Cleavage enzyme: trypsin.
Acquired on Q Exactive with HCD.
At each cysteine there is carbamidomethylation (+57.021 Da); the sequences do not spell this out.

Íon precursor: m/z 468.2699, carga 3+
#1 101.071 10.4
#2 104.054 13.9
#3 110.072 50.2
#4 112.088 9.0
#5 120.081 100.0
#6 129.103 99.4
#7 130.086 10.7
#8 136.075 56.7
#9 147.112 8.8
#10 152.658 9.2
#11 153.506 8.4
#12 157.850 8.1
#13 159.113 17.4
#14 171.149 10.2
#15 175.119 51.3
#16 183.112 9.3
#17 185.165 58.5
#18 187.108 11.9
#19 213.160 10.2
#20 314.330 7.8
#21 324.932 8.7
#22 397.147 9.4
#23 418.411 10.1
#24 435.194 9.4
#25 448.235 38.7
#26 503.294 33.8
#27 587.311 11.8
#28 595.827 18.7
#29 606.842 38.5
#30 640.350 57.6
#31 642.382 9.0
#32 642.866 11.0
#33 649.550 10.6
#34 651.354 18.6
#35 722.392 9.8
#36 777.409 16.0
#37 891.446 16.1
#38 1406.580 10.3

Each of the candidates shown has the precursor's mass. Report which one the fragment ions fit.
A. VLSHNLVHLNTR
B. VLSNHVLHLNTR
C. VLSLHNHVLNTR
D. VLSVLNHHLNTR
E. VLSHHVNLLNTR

D, sequence VLSVLNHHLNTR. Per candidate, the matched b and y ions number 5 for A, 5 for B, 4 for C, 7 for D and 4 for E.

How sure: confident
Labelled peaks: y1 = 175.119 | y4 = 503.294 | y5 = 640.350 | y6 = 777.409 | y7 = 891.446 | y10^2 = 595.827 | b2 = 213.160 | y10-17^2 = 587.311 | a2 = 185.165 | imm(H) = 110.072 | imm(R-17) = 112.088